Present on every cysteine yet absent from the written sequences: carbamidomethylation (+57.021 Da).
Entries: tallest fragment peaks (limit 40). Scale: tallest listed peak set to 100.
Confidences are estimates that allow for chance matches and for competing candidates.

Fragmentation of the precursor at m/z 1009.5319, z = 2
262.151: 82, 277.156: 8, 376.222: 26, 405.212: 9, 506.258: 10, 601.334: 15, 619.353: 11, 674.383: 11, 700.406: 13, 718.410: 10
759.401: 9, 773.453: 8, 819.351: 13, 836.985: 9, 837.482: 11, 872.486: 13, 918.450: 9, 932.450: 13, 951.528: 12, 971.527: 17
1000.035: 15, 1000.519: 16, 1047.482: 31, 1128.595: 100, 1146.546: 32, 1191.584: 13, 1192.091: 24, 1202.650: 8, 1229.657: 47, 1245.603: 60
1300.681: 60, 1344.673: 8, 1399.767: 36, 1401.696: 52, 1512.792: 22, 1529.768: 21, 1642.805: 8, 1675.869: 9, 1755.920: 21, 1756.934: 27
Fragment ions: 1245.603 -> y12+; 1401.696 -> y14+; 1146.546 -> y11+; 1047.482 -> y10+; 376.222 -> b3+; 1529.768 -> y15+; 1000.519 -> parent-H2O++; 819.351 -> y8+; 932.450 -> y9+; 674.383 -> b6+; 405.212 -> internal-YLQ; 773.453 -> b7+; 1344.673 -> y13+
Sequences that fit:
  LVYLQGVVVDIDDATGQGR	confident
Elemental formula: C88H144N24O30
Monoisotopic mass: 2017.0480 Da
Precursor error: +0.6 ppm
Matched intensity: 33%
Species: Myxococcus xanthus
Measured neutral mass: 2017.049 Da
Residues the ladder does not order: L1-Y3, D12-R19

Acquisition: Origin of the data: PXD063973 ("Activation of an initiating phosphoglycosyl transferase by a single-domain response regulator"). Sample organism: Myxococcus xanthus DK 1622. Digest: trypsin. The fragmentation method was HCD, and the measurements were made on Orbitrap Exploris 480.